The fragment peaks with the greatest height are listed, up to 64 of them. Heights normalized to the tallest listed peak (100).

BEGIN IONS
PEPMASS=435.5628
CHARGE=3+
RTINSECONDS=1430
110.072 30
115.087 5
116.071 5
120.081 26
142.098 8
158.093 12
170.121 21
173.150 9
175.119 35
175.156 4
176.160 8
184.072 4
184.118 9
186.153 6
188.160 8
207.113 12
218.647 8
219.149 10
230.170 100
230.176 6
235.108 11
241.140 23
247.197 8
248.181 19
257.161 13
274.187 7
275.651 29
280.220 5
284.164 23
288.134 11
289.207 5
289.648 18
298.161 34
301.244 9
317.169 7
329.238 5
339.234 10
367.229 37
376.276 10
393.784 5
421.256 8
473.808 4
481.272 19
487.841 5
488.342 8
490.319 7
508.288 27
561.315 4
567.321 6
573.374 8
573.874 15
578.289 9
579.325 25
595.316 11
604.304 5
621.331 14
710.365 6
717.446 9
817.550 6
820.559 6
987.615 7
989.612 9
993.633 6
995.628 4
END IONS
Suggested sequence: (tmt)-HNNMASFVR, 99%
Formula: C53[13C]4H90N17[15N]O15S; Calculated monoisotopic mass: 1303.6658 Da; Error: +0.6 ppm; Explained intensity: 58%; Backbone bonds with an ion: 8 of 8; Observed mass: 1303.667 Da; Order not shown by the fragments: none
Assigned peaks:
| m/z | ion |
|---|---|
| 110.072 | imm H |
| 120.081 | imm F |
| 158.093 | y1-NH3 |
| 175.119 | y1 |
| 184.118 | b1 2+ |
| 207.113 | int. SF-CO |
| 230.170 | intact tag |
| 235.108 | int. SF |
| 241.140 | b2 2+ |
| 257.161 | y2-NH3 |
| 274.187 | y2 |
| 289.648 | b3-NH3 2+ |
| 298.161 | b3 2+ |
| 339.234 | a1 |
| 367.229 | b1 |
| 421.256 | y3 |
| 481.272 | b2 |
| 508.288 | y4 |
| 561.315 | y5-H2O |
| 567.321 | a3 |
| 578.289 | b3-NH3 |
| 579.325 | y5 |
| 595.316 | b3 |
| 710.365 | y6 |

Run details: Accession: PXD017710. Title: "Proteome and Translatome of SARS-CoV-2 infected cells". Sample origin: Homo sapiens. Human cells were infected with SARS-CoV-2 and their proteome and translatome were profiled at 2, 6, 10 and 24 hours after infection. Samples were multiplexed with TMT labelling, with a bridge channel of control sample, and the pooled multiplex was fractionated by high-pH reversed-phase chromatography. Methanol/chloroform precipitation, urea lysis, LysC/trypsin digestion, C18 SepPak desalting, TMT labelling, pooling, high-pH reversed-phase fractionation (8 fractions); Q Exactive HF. Conditions of this sample: run type: fraction series; material: cells; fraction: 8. Proteins were cut into peptides with trypsin. Mass spectrometer Q Exactive HF, fragmentation HCD.